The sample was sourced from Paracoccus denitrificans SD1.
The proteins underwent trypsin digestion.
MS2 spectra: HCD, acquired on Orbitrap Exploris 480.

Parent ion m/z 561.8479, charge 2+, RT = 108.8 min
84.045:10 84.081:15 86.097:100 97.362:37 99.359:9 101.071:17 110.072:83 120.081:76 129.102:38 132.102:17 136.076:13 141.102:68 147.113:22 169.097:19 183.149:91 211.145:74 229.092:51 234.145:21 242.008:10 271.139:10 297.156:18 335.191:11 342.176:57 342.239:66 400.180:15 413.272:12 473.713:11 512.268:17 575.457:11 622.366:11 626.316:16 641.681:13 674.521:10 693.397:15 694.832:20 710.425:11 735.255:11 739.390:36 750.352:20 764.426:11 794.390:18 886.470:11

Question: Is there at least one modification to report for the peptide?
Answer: Nope.

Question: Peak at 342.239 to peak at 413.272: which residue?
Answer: Gap: 71.033 | Match: alanine (A) | Residue mass: 71.037

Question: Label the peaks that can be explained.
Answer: y1 (132.102); y3 (342.239); y4 (413.272); b2 (229.092); b3 (342.176); b7 (710.425); b6-NH3 (622.366); b7-NH3 (693.397); b8-NH3 (764.426); immonium L/I (86.097)

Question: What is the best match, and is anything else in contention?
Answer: NNLLALAAPIL
Match confidence: 95%

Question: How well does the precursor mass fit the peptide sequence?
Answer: From the calculated m/z, 561.8477, an error of +0.4 ppm follows.

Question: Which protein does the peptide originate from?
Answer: Cardiolipin synthase (Pden_1986, A1B3I4), residues 465 to 475.